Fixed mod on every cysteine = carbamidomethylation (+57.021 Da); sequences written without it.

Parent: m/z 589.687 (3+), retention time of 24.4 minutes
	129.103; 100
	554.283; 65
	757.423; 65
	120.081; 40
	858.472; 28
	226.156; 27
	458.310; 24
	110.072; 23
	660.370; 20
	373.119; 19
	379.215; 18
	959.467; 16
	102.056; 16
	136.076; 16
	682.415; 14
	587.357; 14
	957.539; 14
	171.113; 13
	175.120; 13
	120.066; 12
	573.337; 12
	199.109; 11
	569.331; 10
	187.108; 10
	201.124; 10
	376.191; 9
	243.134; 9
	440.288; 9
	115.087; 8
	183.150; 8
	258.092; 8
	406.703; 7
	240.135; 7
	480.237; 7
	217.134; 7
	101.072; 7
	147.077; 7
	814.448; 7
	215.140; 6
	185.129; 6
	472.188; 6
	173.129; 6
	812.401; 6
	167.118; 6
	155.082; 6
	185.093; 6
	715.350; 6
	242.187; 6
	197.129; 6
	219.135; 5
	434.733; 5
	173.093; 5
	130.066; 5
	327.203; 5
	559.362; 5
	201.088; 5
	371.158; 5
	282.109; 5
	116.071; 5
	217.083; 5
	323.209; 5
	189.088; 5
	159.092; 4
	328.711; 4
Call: TPKLEIKVTPSDAIVR
Estimated confidence: very strong
Share of listed intensity explained: 33%
Backbone bonds with an ion: 12 of 15
Organism: Homo sapiens
Observed mass: 1766.039 Da
Order not shown by the fragments: T1-P2, A13-V15
What each peak is: {"175.120": "y1", "458.310": "y4", "573.337": "y5", "660.370": "y6", "757.423": "y7", "379.215": "y7^2", "858.472": "y8", "957.539": "y9", "199.109": "b2", "327.203": "b3", "440.288": "b4", "569.331": "b5", "682.415": "b6", "171.113": "a2", "371.158": "int(PSDA)", "102.056": "Imm-E"}

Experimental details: Sample organism: Homo sapiens. How were the ions fragmented? By HCD.